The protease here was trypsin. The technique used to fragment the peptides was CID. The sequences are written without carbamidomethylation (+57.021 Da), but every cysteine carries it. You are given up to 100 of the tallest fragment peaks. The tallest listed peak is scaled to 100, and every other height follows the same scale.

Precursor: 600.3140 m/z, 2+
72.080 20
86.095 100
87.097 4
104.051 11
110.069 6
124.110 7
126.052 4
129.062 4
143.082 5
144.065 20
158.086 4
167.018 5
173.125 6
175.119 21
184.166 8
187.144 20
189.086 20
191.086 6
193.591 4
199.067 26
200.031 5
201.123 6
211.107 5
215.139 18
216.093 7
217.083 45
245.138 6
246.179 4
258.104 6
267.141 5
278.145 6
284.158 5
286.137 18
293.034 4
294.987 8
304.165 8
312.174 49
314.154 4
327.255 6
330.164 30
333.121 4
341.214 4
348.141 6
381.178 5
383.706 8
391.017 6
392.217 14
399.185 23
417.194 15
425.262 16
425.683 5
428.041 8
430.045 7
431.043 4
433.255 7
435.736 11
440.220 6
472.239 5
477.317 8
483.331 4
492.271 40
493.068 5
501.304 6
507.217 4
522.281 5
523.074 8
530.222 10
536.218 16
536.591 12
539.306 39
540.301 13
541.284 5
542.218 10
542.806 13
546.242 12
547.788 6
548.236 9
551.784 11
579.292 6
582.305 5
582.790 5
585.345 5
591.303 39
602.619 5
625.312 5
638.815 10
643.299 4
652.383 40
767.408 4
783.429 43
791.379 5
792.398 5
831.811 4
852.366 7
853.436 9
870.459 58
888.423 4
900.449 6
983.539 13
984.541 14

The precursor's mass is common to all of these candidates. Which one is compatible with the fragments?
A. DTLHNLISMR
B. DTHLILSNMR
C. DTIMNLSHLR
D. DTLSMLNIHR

D
Matched b and y ions: 8 for A, 5 for B, 9 for C and 16 for D.

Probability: 99%
Labelled peaks:
ion	m/z
y1+	175.12
y2+	312.17
y3+	425.26
y4+	539.31
y5+	652.38
y6+	783.43
y6++	392.22
y7+	870.46
y7++	435.74
y8+	983.54
y8++	492.27
y9++	542.81
b2+	217.08
b3+	330.16
b4+	417.19
b5+	548.24
y4-NH3+	522.28
y6-NH3++	383.71
y7-NH3+	853.44
b4-H2O+	399.19
b5-H2O+	530.22
a2+	189.09
p-H2O++	591.30
internal TL-CO	187.14
internal LS	201.12
internal TL	215.14
immonium L/I	86.10
immonium M	104.05
immonium H	110.07
immonium L/I isotope	87.10
y8+ isotope	984.54